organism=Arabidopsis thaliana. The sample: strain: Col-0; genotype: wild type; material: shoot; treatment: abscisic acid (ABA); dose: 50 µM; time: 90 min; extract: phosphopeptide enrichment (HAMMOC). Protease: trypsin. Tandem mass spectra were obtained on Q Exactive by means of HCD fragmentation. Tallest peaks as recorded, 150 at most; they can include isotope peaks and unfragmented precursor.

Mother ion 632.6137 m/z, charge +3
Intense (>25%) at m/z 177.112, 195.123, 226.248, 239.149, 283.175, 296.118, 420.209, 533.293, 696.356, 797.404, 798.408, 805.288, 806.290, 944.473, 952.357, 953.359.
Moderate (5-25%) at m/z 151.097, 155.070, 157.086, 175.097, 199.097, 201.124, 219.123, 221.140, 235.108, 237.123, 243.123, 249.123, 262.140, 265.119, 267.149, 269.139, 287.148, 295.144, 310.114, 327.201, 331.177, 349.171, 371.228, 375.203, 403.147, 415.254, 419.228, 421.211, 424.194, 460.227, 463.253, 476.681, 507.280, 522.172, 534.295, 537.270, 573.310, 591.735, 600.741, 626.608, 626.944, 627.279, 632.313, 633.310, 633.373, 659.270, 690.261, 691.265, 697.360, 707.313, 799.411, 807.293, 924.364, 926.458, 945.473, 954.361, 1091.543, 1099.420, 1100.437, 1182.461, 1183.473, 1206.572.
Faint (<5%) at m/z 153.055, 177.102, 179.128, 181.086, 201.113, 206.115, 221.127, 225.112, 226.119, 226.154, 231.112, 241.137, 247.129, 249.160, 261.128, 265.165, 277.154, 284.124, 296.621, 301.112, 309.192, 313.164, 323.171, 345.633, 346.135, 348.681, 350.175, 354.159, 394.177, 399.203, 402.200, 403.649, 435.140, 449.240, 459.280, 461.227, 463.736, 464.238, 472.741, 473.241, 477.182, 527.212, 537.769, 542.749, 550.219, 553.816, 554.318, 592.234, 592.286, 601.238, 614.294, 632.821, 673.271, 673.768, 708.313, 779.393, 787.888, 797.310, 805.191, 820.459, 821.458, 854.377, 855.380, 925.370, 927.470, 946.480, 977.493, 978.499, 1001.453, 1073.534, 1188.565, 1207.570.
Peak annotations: y2 +DK 262.140, y3 +S 349.171, y4 +A 420.209, y5 +L 533.293, y5++ 267.149, y6 +Y 696.356, y6++ 348.681, y7 +T 797.404, y7++ 399.203, y8 +F 944.473, y8++ 472.741, y9 +F 1091.543, y10 +D 1206.572, b4 522.172, b5++ +P 310.114, b6 +A 690.261, b6++ 345.633, b7 +D 805.288, b7++ 403.147, b8 +F 952.357, b8++ 476.681, b9 +F 1099.420, b9++ 550.219, b10++ +T 600.741, y4-H2O 402.200, y7-H2O 779.393, y8-H2O 926.458, y8-H2O++ 463.736, y9-H2O 1073.534, y9-H2O++ 537.270, y10-H2O 1188.565, b4-H3PO4 424.194, b5-H3PO4++ 261.128, b5-H2O++ 301.112, b6-H3PO4 592.286, b7-H3PO4 707.313, b7-H3PO4++ 354.159, b8-H3PO4 854.377, b9-H3PO4 1001.453, b10-H2O 1182.461, b10-H2O++ 591.735, b11-H2O++ 673.271, a8 924.364, p-H2O+++ 626.608, p-NH3+++ 626.944, int FT-CO 221.127, int FT-H2O 231.112, int TY-CO 237.123, int FT 249.123, int YL-CO 249.160, int TY 265.119, int YL 277.154, int PAD 284.124, int FF 295.144, int TYLA 449.240, b6++ iso1 346.135, y3 iso1 350.175, b7++ iso1 403.649, y4 iso1 421.211, y8-H2O++ iso1 464.238, y8++ iso1 473.241, b8++ iso1 477.182, y5 iso1 534.295, y9-H2O++ iso1 537.769, b10-H2O++ iso1 592.234, b10++ iso1 601.238, p-NH3+++ iso1 627.279, b11-H2O++ iso1 673.768, b6 iso1 691.265, y6 iso1 697.360, b7-H3PO4 iso1 708.313, y7 iso1 798.408, y7 iso2 799.411, b7 iso1 806.290, b7 iso2 807.293, b8-H3PO4 iso1 855.380, a8 iso1 925.370, y8 iso1 945.473, y8 iso2 946.480, b8 iso1 953.359, b8 iso2 954.361, b10-H2O iso1 1183.473, y10 iso1 1207.570
Interpretation: (pyro)-QRSS(ph)PADFFTYLASDK
Certainty: 0.75
Runners-up: (pyro)-QRS(ph)SPADFFTYLASDK 0.25
Localization is not certain.